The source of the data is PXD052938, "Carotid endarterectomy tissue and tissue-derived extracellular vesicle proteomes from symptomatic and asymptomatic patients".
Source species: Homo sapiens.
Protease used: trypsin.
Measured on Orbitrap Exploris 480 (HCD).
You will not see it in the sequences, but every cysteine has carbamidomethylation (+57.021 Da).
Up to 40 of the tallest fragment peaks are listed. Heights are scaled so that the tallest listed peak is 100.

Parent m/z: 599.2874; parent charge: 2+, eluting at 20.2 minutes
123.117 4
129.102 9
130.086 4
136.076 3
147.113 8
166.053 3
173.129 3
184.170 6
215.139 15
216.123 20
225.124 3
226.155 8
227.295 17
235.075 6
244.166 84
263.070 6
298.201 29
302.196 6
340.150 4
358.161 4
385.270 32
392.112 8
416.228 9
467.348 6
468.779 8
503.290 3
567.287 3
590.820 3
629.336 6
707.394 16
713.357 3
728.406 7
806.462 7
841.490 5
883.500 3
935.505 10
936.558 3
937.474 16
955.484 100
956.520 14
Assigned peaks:
ion	m/z
y1-H2O	129.10
y1-NH3	130.09
y1	147.11
a2	235.08
b2	263.07
b3	392.11
precursor-CH4SO++	567.29
y7	707.39
y8	806.46
y9	935.51
Best candidate: N[Deamidated]M[Oxidation]EVSVATTTK [75%]
Precursor neutral mass: 1196.560 Da